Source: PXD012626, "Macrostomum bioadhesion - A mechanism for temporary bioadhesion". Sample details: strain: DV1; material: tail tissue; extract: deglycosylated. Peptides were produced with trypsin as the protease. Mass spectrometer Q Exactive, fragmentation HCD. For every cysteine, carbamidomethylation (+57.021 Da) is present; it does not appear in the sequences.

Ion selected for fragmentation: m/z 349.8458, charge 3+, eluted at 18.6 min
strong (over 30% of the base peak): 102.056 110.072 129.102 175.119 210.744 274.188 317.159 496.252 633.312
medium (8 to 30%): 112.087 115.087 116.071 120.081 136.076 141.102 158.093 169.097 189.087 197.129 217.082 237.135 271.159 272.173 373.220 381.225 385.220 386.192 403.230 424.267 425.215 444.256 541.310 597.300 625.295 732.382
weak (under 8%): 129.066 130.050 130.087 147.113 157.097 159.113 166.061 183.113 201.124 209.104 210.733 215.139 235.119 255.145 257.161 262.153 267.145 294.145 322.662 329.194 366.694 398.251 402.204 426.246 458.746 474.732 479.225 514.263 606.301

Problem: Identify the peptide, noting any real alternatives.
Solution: VSEVHASYR [almost certain, 99%]

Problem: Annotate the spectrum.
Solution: 175.119 = y_1, 425.215 = y_3, 496.252 = y_4, 633.312 = y_5, 317.159 = y_5++, 732.382 = y_6, 366.694 = y_6++, 474.732 = y_8++, 158.093 = y_1-NH3, 479.225 = y_4-NH3, 169.097 = b_2-H2O, 159.113 = a_2, 102.056 = imm(E), 110.072 = imm(H), 112.087 = imm(R-NH3), 136.076 = imm(Y)

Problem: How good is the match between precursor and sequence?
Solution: The mass error is +1.0 ppm, as the calculated m/z is 349.8454.

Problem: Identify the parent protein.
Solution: Neur_chan_memb domain-containing protein (A0A1I8GIP1), residues 290 to 298; number of other genes with the same peptide: 3.

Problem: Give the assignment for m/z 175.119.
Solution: Peak at m/z 175.119, assigned y_1: the last residue (R), charge 1+.